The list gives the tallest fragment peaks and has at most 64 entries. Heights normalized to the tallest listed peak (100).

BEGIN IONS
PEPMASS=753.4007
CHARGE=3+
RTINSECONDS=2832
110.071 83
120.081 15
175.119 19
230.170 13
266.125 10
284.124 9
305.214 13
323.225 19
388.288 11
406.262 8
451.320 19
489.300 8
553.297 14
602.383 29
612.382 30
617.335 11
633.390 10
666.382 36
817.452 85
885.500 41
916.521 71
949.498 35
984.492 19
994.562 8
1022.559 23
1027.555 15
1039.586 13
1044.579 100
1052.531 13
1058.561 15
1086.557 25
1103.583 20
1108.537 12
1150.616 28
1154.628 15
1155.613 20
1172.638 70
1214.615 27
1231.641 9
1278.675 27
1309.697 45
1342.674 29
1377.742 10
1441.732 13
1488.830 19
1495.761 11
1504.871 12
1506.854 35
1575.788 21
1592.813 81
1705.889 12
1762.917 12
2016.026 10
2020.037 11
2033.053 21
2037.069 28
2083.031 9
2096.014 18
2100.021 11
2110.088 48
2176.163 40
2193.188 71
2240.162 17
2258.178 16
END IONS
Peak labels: 110.071 [imm. H]; 175.119 [y1]; 266.125 [internal HQ]; 284.124 [internal PGE]; 305.214 [tag ion]; 406.262 [b1]; 489.300 [b2-CH4SO]; 553.297 [b2]; 602.383 [b3-CH4SO]; 617.335 [y5]; 666.382 [b3]; 817.452 [y7]; 885.500 [b6-CH4SO]; 916.521 [y8]; 949.498 [b6]; 1022.559 [b7-CH4SO]; 1027.555 [y9-NH3]; 1044.579 [y9]; 1058.561 [a7]; 1086.557 [b7]; 1150.616 [b8-CH4SO]; 1154.628 [y10-H2O]; 1155.613 [y10-NH3]; 1172.638 [y10]; 1214.615 [b8]; 1278.675 [b9-CH4SO]; 1309.697 [y11]; 1342.674 [b9]; 1377.742 [b10-CH4SO]; 1441.732 [b10]; 1495.761 [y13]; 1575.788 [y14-NH3]; 1592.813 [y14]; 1705.889 [y15]; 2258.178 [p]
Match: [TMTpro]-TM[Oxidation]LPGEHQQVLSNLQSR, 0.99
Mods: a TMTpro tag on the N-terminus and oxidation on M2
Elemental formula: C89[13C]7H161N27[15N]2O31S
Calculated monoisotopic mass: 2257.1810 Da
Precursor mass error: -0.3 ppm
Intensity explained: 65%
Bond coverage: 11 of 16
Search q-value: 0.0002
Neutral mass: 2257.180 Da

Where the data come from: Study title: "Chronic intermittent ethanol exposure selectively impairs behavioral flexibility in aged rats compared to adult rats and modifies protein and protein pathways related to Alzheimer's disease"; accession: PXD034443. Biological source: Rattus norvegicus. Sample conditions: material: hippocampus; time: young adult (8 weeks old at start); tmt mix: ethanol gavage and water gavage rats; fraction: 24. Digestion was done with trypsin. Instrument for these spectra: Q Exactive HF.